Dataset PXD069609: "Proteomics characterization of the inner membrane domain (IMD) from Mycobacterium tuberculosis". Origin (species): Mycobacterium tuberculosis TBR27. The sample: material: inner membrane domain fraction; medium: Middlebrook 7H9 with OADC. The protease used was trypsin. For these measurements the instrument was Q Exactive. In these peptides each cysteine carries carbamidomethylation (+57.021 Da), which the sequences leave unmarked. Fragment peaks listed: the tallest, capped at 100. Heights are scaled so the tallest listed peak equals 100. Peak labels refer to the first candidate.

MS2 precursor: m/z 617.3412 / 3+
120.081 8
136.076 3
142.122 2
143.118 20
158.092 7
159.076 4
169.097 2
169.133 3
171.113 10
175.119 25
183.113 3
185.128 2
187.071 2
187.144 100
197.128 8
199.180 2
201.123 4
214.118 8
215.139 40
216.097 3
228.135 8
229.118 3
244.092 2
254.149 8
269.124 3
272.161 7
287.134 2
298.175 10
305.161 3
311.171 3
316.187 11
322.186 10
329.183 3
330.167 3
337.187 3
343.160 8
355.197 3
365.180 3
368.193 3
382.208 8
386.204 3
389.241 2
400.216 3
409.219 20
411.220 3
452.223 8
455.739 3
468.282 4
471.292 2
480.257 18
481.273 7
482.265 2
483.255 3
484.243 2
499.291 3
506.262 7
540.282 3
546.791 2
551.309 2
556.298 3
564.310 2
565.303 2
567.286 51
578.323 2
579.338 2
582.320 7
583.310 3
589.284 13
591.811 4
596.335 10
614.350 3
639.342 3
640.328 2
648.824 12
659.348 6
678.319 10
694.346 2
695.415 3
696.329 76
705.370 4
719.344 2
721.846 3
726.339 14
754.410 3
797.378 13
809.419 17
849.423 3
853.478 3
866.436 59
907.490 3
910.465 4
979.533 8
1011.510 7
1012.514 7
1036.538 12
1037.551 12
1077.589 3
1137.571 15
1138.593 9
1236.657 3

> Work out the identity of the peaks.
y1: 175.12
y2: 322.19
y3: 409.22
y4: 480.26
y5: 567.29
y6: 696.33
y7: 809.42
y8: 866.44
y10: 1036.54
y12: 1236.66
b2: 215.14
b3: 316.19
b7: 614.35
y1-NH3: 158.09
y2-NH3: 305.16
y6-H2O: 678.32
b2-H2O: 197.13
b3-H2O: 298.18
b5-H2O: 468.28
b7-H2O: 596.34
b8-H2O: 695.42
b10-H2O: 853.48
a2: 187.14
internal LG-CO: 143.12
internal TG: 159.08
internal LG: 171.11
internal VT-H2O: 183.11
internal VT: 201.12
internal LGG: 228.14
internal TLG-H2O: 254.15
internal TLG: 272.16
internal TLGG: 329.18
internal IES: 330.17
immonium F: 120.08
y10 isotope: 1037.55

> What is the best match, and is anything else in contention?
TITLGGAVTGLGIESASFR
Confidence: 99%
Runners-up: none

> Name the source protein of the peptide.
Delta(24)-sterol reductase (ERS094118_02711, A0AB33STA7), residues 112 to 130 (other genes whose proteins hold it: 2).

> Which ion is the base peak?
The peak at m/z 187.144 comes from a2, that is, the first 2 residues (TI), charge 1+, minus CO.

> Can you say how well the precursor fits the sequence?
The m/z should be 617.3388 in theory, so the error is +3.9 ppm.